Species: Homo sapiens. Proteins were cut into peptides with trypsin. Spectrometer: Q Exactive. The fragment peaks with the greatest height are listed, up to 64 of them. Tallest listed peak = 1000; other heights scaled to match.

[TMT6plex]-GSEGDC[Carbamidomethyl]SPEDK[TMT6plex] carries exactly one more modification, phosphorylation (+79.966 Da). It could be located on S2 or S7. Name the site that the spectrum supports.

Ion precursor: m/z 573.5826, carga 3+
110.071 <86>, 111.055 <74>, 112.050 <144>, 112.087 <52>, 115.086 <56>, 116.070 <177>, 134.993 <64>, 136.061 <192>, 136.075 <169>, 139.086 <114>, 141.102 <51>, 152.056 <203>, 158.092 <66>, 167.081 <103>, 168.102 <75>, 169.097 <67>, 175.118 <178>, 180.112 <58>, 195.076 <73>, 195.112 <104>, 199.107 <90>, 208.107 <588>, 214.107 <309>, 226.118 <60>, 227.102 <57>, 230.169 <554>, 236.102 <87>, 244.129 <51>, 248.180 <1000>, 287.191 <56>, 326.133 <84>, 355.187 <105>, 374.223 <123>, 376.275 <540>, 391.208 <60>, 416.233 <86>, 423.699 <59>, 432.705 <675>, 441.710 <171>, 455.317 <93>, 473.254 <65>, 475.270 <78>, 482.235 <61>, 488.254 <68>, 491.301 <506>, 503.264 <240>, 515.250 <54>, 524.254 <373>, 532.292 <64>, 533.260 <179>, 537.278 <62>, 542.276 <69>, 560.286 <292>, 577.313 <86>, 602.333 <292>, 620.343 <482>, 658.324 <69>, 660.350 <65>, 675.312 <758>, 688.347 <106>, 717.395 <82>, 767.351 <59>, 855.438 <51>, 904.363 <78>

Ion evidence (b3 at 503.264, b4 at 560.286 and b5 at 675.312) fits S7, not S2. Result: site S7, [TMT6plex]-GSEGDC[Carbamidomethyl]S[Phospho]PEDK[TMT6plex].

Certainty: near certain, 99%
Explained peaks: 675.312 b5; 230.169 tag ion; 376.275 y1; 491.301 y2; 620.343 y3; 602.333 y3-H2O; 560.286 b4; 503.264 b3; 374.223 b2; 717.395 y4; 475.270 a3; 904.363 b7-H3PO4; 542.276 b4-H2O; 532.292 a4; 287.191 b1